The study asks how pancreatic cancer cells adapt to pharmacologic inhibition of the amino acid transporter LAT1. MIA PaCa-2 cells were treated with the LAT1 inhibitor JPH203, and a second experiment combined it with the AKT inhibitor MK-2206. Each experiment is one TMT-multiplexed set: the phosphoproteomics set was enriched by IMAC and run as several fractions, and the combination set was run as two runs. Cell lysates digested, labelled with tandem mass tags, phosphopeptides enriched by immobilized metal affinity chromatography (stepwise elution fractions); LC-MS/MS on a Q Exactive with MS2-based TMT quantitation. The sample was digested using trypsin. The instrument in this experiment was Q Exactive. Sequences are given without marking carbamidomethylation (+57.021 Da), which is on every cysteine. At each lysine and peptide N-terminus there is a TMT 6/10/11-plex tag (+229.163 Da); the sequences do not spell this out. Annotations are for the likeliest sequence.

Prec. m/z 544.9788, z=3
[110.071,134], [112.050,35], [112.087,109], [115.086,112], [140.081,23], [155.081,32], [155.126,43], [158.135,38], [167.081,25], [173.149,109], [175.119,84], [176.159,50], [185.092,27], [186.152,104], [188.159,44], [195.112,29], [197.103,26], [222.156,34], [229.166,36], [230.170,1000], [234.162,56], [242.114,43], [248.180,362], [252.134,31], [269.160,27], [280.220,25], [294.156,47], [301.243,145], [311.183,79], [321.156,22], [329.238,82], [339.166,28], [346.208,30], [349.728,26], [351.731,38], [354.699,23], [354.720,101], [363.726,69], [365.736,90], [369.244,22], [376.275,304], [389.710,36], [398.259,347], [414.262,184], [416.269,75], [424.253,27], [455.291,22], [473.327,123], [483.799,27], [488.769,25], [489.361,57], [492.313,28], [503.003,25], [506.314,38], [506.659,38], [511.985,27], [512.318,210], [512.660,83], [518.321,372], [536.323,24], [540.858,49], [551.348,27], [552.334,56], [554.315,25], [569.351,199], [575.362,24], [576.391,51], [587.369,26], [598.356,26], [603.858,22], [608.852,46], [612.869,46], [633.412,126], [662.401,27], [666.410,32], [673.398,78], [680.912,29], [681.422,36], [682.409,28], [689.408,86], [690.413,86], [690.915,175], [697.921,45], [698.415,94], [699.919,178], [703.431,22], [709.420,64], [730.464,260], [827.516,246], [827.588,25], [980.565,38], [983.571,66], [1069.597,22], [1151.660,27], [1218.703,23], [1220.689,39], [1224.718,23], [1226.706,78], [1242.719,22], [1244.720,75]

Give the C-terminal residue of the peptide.
Lysine, K.

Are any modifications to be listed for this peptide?
Yes. To report: phosphorylation on S2.

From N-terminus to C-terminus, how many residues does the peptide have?
It has 11 residues.

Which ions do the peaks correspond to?
376.275 y1, 489.361 y2, 576.391 y3, 633.412 y4, 730.464 y5, 365.736 y5^2, 827.516 y6, 414.262 y6^2, 492.313 y7^2, 569.351 y9^2, 329.238 b1, 483.799 y7-17^2, 603.858 y10-98^2, 398.259 b2-98, 552.334 b4-98, 354.720 b5-98^2, 301.243 a1, 512.318 prec-98^3, 242.114 int. PGS, 252.134 int. PPG, 311.183 int. PGR, 339.166 int. PPGS, 112.087 R-17 immonium, 230.170 cleaved tag

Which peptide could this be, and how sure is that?
VS(ph)PGRPPGSIK 0.99

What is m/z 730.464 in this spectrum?
m/z 730.464 is due to y5, that is, the last 5 residues (PGSIK), charge 1+.

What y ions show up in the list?
y1, y2, y3, y4, y5, y6, y7 and y9.